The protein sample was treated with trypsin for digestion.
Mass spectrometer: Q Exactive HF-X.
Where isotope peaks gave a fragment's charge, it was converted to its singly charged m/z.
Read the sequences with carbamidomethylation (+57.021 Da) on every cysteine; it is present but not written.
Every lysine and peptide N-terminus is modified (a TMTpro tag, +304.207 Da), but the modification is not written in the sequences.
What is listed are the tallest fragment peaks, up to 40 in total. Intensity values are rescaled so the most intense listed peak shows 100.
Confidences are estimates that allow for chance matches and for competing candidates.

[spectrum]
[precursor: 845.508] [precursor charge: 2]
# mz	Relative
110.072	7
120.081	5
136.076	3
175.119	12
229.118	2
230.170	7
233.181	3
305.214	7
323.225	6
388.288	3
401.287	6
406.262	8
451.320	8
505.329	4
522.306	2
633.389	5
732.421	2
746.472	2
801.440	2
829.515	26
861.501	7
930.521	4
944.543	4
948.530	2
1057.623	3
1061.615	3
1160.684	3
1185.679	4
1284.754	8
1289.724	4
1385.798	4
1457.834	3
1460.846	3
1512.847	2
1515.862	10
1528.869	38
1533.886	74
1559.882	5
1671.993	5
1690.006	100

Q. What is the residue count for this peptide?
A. Residues: 12.

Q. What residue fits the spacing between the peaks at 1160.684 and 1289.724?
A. The residue matching the gap of 129.040 is glutamate (E), residue mass 129.043.

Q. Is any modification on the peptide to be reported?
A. No modification to report.

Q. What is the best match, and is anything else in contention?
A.
#1 TVQLDSLVELLR (confident, 99%)

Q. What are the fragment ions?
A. 175.12: y1, 305.21: intact tag, 401.29: y3, 406.26: b1, 505.33: b2, 633.39: b3, 746.47: b4, 829.52: y7, 861.50: b5, 930.52: b6-H2O, 944.54: y8, 948.53: b6, 1057.62: y9, 1061.62: b7, 1160.68: b8, 1185.68: y10, 1284.75: y11, 1289.72: b9, 1690.01: precursor

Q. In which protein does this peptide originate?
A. Tripartite motif-containing protein 65 (TRIM65, A0A9F2R644), residues 74 to 85.

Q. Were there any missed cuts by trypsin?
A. The peptide contains none.

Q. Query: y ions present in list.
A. y1, y3, y7, y8, y9, y10 and y11.

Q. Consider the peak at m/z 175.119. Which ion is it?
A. The ion y1 gives the peak at m/z 175.119; it corresponds to the last residue (R), charge 1+.